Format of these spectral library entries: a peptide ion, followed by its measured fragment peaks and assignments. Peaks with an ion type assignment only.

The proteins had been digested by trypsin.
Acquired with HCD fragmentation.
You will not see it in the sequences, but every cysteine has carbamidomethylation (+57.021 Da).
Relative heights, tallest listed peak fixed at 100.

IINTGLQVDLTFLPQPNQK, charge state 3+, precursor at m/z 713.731
183.1493=6 internal LP-CO
199.1805=23 a2
211.1435=6 internal LP
216.0978=7 internal NT
226.1182=15 internal PQ
227.1754=9 b2
258.1451=5 y2-NH3
340.1617=11 internal QPN
356.1928=14 y6++
386.2046=7 internal INTG
469.2404=14 y4-NH3
486.2670=95 y4
499.2885=7 b5
597.3020=9 y5-NH3
612.3723=7 b6
614.3240=7 y5
711.3777=100 y6
723.4053=6 b7-NH3
740.4249=9 b7
822.4789=6 b8-NH3
824.4596=17 y7
839.5010=9 b8
954.5263=11 b9
971.5278=10 y8
1072.5841=10 y9
1150.6549=8 b11-H2O
Est. probability: 0.99

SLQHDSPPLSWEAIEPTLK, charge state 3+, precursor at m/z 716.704
159.0916=80 immonium W
215.1386=18 internal TL
274.1187=21 internal SW
383.1803=28 b7++
431.7065=26 b8++
458.2968=100 y4
569.3316=20 y5-H2O
581.2671=18 b5
587.3413=22 y5
668.2981=70 b6
700.4231=39 y6
765.3557=14 b7
771.4606=79 y7
900.5020=58 y8
975.4929=27 b9
1044.5059=37 b10-H2O
1062.5186=28 b10
1173.6165=14 y10
1174.6284=18 y10 isotope
Est. probability: 0.99

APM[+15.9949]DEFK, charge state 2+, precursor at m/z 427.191
141.1018=20 a2
147.1125=43 y1
294.1802=39 y2
359.6729=44 y6-CH4SO++
360.1228=14 internal PM[+15.9949]D
391.6722=100 y6++
423.2251=12 y3
489.1638=22 internal PM[+15.9949]DE
538.2497=19 y4
621.2844=37 y5-CH4SO
685.2847=29 y5
718.3388=20 y6-CH4SO
782.3436=17 y6
Est. probability: 0.99

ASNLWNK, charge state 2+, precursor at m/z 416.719
141.0657=64 b2-H2O
147.1128=33 y1
159.0760=47 b2
159.0912=56 immonium W
244.1288=23 y2-NH3
261.1555=100 y2
273.1187=30 b3
447.2341=92 y3
560.3192=41 y4
657.3362=30 y5-NH3
674.3622=69 y5
744.3737=24 y6-NH3
761.3939=48 y6
Est. probability: 0.99

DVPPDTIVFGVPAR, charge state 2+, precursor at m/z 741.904
169.0970=5 internal PA
175.1189=11 y1
185.0921=5 internal PD-CO
187.1076=18 a2
213.0867=6 internal PD
215.1027=6 b2
314.1346=5 internal PDT
343.2083=8 y3
442.2770=7 y4
499.2995=10 y5
586.3306=10 y11++
634.8531=100 y12++
646.3658=18 y6
745.4359=21 y7
858.5239=7 y8
959.5704=8 y9
1074.5989=6 y10
1171.6448=27 y11
1268.7052=9 y12
Est. probability: 0.99

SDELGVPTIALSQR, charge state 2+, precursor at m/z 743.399
175.0716=2 a2
175.1186=3 y1
203.0661=10 b2
215.1394=1 internal TI
243.1333=1 internal EL
245.0766=3 internal DE
254.1493=2 internal GVP
300.1563=4 internal ELG
314.0971=1 b3-H2O
332.1083=12 b3
358.1614=2 internal DEL
390.2083=3 y3
445.1919=2 b4
484.2044=4 b5-H2O
502.2152=7 b5
573.2904=3 a6
574.3362=5 y5
583.2739=2 b6-H2O
601.2792=2 b6
687.4136=3 y6
788.4681=2 y7
867.5010=2 y8-H2O
868.4954=4 y8-NH3
885.5150=100 y8
984.5849=5 y9
1041.6074=18 y10
1154.6779=2 y11
Est. probability: 0.99